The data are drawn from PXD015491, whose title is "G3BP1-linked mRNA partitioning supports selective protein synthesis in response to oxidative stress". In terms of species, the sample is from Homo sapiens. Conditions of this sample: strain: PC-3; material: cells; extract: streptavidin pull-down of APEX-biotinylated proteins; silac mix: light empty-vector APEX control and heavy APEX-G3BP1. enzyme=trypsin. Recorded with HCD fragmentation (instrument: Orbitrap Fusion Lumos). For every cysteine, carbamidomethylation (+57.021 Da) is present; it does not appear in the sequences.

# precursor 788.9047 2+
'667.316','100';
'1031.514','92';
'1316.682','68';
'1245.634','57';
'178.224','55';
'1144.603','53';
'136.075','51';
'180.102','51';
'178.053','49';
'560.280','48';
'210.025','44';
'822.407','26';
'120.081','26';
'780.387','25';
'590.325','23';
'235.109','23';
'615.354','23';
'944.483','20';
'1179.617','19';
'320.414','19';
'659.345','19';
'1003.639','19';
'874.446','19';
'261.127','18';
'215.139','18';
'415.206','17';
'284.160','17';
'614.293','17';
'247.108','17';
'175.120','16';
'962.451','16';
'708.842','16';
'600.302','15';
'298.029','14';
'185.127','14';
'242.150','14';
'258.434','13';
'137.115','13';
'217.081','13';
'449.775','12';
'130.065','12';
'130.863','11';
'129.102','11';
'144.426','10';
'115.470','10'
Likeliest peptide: LM[Oxidation]ATLSNTNPSFVR[Label:13C(6)15N(4)] (0.99)
Elemental formula: C61[13C]6H111N15[15N]4O22S | Calculated monoisotopic mass: 1575.7954 Da | Precursor error: -0.4 ppm | Matched intensity: 35% | Backbone bonds with an ion: 7 of 13 | From protein: Myosin-14 (MYH14, Q7Z406) | Protein positions: 681-694 | Species: Homo sapiens | Precursor neutral mass: 1575.795 Da | Residues the ladder does not order: L1-M2, N7-N9, P10-V13
Peak assignments: 120.081 (immonium F), 185.127 (y1), 261.127 (b2), 415.206 (b4-H2O), 615.354 (y5), 780.387 (precursor-NH3++), 944.483 (y8), 962.451 (b9), 1031.514 (y9), 1144.603 (y10), 1245.634 (y11), 1316.682 (y12)